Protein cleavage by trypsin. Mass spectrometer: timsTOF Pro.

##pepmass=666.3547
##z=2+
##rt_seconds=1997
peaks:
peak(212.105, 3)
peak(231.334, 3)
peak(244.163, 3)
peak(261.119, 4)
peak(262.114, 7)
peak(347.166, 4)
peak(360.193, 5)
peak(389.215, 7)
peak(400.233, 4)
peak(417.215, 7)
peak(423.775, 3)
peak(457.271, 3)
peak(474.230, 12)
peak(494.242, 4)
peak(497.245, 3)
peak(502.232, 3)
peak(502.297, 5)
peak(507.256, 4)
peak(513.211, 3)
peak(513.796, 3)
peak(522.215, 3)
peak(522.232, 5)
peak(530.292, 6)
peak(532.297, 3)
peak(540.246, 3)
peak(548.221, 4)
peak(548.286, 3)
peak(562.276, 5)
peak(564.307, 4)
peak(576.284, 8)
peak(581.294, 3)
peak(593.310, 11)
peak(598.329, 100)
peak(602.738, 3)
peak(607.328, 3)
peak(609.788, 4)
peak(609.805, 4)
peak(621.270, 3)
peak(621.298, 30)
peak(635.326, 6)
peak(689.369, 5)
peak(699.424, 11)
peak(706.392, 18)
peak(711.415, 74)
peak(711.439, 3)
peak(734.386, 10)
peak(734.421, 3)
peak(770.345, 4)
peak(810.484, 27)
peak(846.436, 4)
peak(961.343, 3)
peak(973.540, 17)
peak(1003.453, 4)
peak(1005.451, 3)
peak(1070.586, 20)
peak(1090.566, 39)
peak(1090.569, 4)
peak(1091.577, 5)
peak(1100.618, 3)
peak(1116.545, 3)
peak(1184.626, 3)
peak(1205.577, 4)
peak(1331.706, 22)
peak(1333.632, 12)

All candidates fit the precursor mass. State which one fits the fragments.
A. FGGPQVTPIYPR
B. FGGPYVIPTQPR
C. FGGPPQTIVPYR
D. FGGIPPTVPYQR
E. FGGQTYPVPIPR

Answer B: FGGPYVIPTQPR. The b and y ion matches total 5 for A, 12 for B, 5 for C, 4 for D and 4 for E.

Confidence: 99%
Fragment ions: 262.11 -> b3, 400.23 -> y3, 522.23 -> b5, 564.31 -> y10(2+), 581.29 -> y5-17, 598.33 -> y5, 621.30 -> b6, 706.39 -> a7, 711.42 -> y6, 734.39 -> b7, 810.48 -> y7, 973.54 -> y8, 1070.59 -> y9, 1184.63 -> y11, 1331.71 -> p